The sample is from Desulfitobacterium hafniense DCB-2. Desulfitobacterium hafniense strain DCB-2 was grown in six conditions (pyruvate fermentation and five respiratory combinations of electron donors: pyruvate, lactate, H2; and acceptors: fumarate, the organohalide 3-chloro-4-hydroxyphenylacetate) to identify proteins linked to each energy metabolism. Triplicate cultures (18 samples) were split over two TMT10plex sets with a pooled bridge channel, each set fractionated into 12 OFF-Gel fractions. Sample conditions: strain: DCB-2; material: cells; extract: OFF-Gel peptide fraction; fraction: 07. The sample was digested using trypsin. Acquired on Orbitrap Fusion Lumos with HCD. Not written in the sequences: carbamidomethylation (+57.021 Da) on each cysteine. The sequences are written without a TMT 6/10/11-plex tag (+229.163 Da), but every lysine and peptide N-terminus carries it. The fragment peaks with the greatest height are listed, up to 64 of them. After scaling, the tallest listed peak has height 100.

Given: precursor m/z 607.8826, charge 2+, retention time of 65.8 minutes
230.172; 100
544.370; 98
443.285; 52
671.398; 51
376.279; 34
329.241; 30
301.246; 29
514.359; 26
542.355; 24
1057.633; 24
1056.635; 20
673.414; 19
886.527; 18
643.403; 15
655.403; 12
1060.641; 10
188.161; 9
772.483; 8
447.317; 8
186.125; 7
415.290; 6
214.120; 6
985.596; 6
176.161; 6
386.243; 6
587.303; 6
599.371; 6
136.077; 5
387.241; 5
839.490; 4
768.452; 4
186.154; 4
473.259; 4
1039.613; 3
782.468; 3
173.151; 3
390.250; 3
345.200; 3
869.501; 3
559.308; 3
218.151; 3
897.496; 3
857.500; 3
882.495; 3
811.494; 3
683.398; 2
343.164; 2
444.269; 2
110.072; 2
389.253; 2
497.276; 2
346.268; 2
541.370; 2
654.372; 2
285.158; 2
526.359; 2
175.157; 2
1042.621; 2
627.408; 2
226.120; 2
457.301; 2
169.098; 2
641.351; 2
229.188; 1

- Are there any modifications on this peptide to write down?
  No modification to report.

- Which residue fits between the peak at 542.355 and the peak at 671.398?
  Observed difference: 129.043. Matching residue: glutamate (E). Residue mass: 129.043.

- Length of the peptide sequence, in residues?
  7 residues long.

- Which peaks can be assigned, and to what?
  [(376.279, "y1+ +K"), (447.317, "y2+ +A"), (544.370, "y3+ +P"), (673.414, "y4+ +E"), (772.483, "y5+ +V"), (886.527, "y6+ +N"), (329.241, "b1+ +V"), (443.285, "b2+ +N"), (542.355, "b3+ +V"), (671.398, "b4+ +E"), (768.452, "b5+ +P"), (839.490, "b6+ +A"), (526.359, "y3-H2O+"), (655.403, "y4-H2O+"), (869.501, "y6-NH3+"), (654.372, "b4-NH3+"), (301.246, "a1+"), (415.290, "a2+"), (514.359, "a3+"), (643.403, "a4+"), (811.494, "a6+"), (599.371, "precursor-NH3++"), (169.098, "PA internal"), (186.125, "NV-CO internal"), (214.120, "NV internal"), (343.164, "NVE internal"), (230.172, "intact tag")]

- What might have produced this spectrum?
  #1 VNVEPAK (high, 99%)

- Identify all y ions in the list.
  y1, y2, y3, y4, y5 and y6.

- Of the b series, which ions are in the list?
  b1, b2, b3, b4, b5 and b6.

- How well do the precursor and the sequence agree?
  Using the theoretical m/z of 607.8791, one obtains an error of +5.8 ppm.

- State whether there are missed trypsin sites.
  Zero.